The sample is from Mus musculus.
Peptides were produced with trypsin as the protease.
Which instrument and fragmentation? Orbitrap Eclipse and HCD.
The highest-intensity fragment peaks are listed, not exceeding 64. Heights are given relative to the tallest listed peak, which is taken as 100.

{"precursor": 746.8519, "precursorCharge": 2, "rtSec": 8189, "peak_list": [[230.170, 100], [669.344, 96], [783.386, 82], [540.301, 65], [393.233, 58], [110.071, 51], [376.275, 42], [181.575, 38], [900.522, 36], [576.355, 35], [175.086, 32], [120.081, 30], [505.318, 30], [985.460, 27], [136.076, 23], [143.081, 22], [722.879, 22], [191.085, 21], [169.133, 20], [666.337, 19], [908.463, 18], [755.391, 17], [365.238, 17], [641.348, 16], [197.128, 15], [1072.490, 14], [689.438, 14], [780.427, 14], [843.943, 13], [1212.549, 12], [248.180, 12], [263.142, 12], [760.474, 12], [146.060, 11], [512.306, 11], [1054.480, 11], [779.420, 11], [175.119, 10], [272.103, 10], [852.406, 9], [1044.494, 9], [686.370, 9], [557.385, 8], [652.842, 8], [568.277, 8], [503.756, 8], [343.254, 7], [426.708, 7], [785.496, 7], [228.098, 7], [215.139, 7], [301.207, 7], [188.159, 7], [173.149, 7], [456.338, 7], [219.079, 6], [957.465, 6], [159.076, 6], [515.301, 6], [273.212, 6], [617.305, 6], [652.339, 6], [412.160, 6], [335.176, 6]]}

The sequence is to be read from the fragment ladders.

The precursor is at m/z 746.8519, its charge is 2+, and its neutral mass is 1491.689 Da.

The b ladder begins at 1.007 (a proton) and is read from the N-terminus:
b1 393.233: +392.226 = Y with the terminal +229.16
b2 540.301: +147.068 = F
b3 669.344: +129.043 = E
b4 783.386: +114.042 = N
b? 985.460: +202.074 = a mass that would fit A + M, or D + S
b? 1072.490: +87.030 = S
From the last b ion to the whole peptide (MH+, less water): 402.20 = a stretch of undetermined residues

Sequence with mass gaps: (tmt)-YFEN[gap 202.074]S[gap 402.20].

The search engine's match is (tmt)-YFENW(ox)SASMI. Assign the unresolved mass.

202.074 = W(ox) (calculated 202.074)
402.20 = ASMI (calculated 402.194)
Calculated mass 1491.691 Da; observed 1491.689 Da.

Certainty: fairly confident, 90%
Peak annotations:
| m/z | ion |
|---|---|
| 120.081 | immonium F |
| 136.076 | immonium Y |
| 230.170 | tag ion |
| 263.142 | y2 |
| 365.238 | a1 |
| 393.233 | b1 |
| 512.306 | a2 |
| 540.301 | b2 |
| 641.348 | a3 |
| 669.344 | b3 |
| 755.391 | a4 |
| 783.386 | b4 |
| 957.465 | a5 |
| 985.460 | b5 |
| 1044.494 | a6 |
| 1054.480 | b6-18 |
| 1072.490 | b6 |
| 1212.549 | b8-18 |